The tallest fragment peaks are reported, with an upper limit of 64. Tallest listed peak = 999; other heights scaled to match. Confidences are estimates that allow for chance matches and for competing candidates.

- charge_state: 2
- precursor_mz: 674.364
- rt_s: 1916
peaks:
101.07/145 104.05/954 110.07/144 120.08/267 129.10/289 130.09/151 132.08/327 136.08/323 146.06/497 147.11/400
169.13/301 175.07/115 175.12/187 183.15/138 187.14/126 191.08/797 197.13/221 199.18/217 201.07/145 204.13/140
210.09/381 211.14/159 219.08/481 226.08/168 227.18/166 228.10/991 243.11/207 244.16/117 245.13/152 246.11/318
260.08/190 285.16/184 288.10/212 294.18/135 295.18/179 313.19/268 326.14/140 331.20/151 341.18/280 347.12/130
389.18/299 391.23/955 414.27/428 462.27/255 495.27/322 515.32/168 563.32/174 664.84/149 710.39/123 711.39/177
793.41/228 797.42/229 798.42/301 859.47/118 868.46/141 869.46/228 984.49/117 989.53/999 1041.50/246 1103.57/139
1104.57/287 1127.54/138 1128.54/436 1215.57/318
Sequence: GSTIPVYDTPIGK
Chance of being right: 99%
Other contenders: none found
PTMs: none
Calculated mass: 1346.7082 Da
Bonds covered: 7 of 12
Specificity: one end was not made by the enzyme
Interpreted peaks:
ion	m/z
y1-H2O	129.10
y1-NH3	130.09
Imm-Y	136.08
y1	147.11
y2	204.13
b3-H2O	228.10
b3	246.11
b4-H2O	341.18
y4	414.27
y9++	495.27
y5	515.32
y7	793.41
y9	989.53

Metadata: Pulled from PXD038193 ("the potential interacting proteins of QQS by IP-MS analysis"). This sample is of Arabidopsis thaliana origin. Sample conditions: material: anthers; time: flower stage 12-15; genotype: QQS overexpression (35S:QQS-Flag); extract: anti-FLAG immunoprecipitation. Proteins were proteolysed with trypsin. Precursors were fragmented using HCD; instrument: LTQ.